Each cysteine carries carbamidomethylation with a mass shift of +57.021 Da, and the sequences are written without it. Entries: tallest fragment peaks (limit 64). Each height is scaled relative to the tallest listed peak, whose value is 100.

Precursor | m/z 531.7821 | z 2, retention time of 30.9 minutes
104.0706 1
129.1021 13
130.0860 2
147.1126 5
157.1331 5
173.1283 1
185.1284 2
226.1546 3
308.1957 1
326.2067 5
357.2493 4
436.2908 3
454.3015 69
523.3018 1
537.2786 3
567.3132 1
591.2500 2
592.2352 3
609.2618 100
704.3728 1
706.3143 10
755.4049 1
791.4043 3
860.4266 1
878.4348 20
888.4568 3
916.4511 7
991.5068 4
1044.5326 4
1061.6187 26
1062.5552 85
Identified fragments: 147.1126 = y1; 567.3132 = y5; 704.3728 = y6; 791.4043 = y7; 878.4348 = y8; 185.1284 = b2; 916.4511 = b9; 129.1021 = y1-H2O; 130.0860 = y1-NH3; 860.4266 = y8-H2O; 157.1331 = a2; 888.4568 = a9; 1062.5552 = p
Interpretation: ALSSHTAFTK
P(correct): 90%
Other contenders: n/a
Mods: none | Formula: C47H75N13O15 | Share of listed intensity explained: 38% | Protein match: BRCA2-interacting transcriptional repressor EMSY (EMSY, Q7Z589) | Location: 904-913 | Stretches of unproven order: A1-L2, T6-T9
Probable second peptide in the scan: RSYSDPPLK/2 at m/z 531.78, with 357.2493 = y3; 454.3015 = y4; 609.2618 = b5; 706.3143 = b6

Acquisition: The sample was prepared from Homo sapiens. Immunopeptidomics of the Jurkat T-cell leukemia line, in which HLA class I peptides were isolated after cell lysis with different detergents at concentrations above or below their critical micelle concentration. The data serve to test a computational pipeline that refines peptide-spectrum assignment using the HLA allele binding specificities of the cell line. No protease step here; the peptides were measured undigested. Run on Orbitrap Fusion Lumos.